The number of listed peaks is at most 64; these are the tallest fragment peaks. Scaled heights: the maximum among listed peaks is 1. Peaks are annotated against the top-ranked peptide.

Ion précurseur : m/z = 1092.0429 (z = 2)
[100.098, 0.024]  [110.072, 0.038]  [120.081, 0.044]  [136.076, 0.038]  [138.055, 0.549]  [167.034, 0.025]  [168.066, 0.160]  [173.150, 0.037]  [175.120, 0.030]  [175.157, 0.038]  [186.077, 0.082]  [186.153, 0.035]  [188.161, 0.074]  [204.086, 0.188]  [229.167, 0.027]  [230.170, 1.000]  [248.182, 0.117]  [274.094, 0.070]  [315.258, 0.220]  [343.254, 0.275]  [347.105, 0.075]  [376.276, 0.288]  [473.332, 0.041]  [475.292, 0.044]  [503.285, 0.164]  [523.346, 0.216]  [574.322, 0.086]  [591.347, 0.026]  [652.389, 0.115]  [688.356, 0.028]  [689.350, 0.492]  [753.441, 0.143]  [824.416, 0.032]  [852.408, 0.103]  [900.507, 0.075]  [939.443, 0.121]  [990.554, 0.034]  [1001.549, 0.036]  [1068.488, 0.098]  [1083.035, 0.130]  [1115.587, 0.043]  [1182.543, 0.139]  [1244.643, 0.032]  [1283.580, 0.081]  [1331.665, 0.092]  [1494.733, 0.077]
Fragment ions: 376.276 [y1]; 523.346 [y2]; 652.389 [y3]; 753.441 [y4]; 900.507 [y5]; 1001.549 [y6]; 1115.587 [y7]; 1244.643 [y8]; 1331.665 [y9]; 1494.733 [y10]; 343.254 [b1]; 503.285 [b2]; 574.322 [b3]; 689.350 [b4]; 852.408 [b5]; 939.443 [b6]; 1068.488 [b7]; 1182.543 [b8]; 1283.580 [b9]; 315.258 [a1]; 475.292 [a2]; 824.416 [a5]; 1083.035 [p-H2O 2+]; 347.105 [int(C(+57.02)AD)]; 120.081 [imm F]; 136.076 [imm Y]; 230.170 [cleaved tag]
Call: (+229.16)-LC(+57.02)ADYSENTFTEFK(+229.16)
ID confidence: 0.99
Mods: a TMT 6/10/11-plex tag on the N-terminus, carbamidomethylation on C2 and a TMT 6/10/11-plex tag on K14 | Molecular formula: C92[13C]8H149N19[15N]2O31S | Calculated mass: 2182.0658 Da | Precursor mass error: +2.5 ppm | Explained intensity: 72% | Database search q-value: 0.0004 | Protein's organism: Felis catus

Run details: Biological source: Felis catus. Conditions of this sample: material: serum. Peptides were generated by digestion with trypsin. The spectra were recorded on Q Exactive.